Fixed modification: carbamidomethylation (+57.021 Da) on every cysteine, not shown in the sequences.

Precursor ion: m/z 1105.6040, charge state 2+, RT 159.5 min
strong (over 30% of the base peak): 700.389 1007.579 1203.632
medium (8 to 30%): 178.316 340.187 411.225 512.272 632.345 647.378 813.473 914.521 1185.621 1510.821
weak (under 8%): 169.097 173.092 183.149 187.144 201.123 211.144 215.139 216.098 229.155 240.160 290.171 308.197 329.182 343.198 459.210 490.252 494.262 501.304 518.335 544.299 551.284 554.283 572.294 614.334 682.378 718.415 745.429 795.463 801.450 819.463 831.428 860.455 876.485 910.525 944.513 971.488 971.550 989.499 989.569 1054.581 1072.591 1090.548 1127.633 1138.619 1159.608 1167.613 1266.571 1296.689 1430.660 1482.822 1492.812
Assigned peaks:
mz,ion
1007.579,y10
700.389,b6
1203.632,b11
1510.821,b14
1185.621,b11-H2O
411.225,int(PLEA)
340.187,int(PLE)
813.473,b7
914.521,b8
647.378,int(PPLPLE)
512.272,int(PLEAT)
682.378,b6-H2O
211.144,int(PL)
572.294,b5
1492.812,b14-H2O
1138.619,y11
308.197,int(PPL)
989.569,y10-H2O
1072.591,b10
183.149,int(PL-CO)
459.210,b4
910.525,y9
518.335,int(PPLPL)
187.144,a2
215.139,b2
290.171,y3
1054.581,b10-H2O
173.092,int(AT)
544.299,a5
1296.689,y13
554.283,b5-H2O
795.463,b7-H2O
971.550,b9
343.198,y4-H2O
490.252,y5
1482.822,a14
Peptide: TLEDLKITGTMPPLPLEATGL
Match probability: 0.99
Bonds covered: 13 of 20
Species: Homo sapiens
Residues the ladder does not order: T1-L2, E3-D4, P13-L14, P15-L16, E17-A18, T19-L21

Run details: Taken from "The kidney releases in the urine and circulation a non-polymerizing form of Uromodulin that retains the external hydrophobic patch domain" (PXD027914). Source species: Homo sapiens. Conditions of this sample: method: Orbitrap Fusion Lumos, chymotrypsin digest, EThcD. For digestion, chymotrypsin was used. Fragmented by HCD.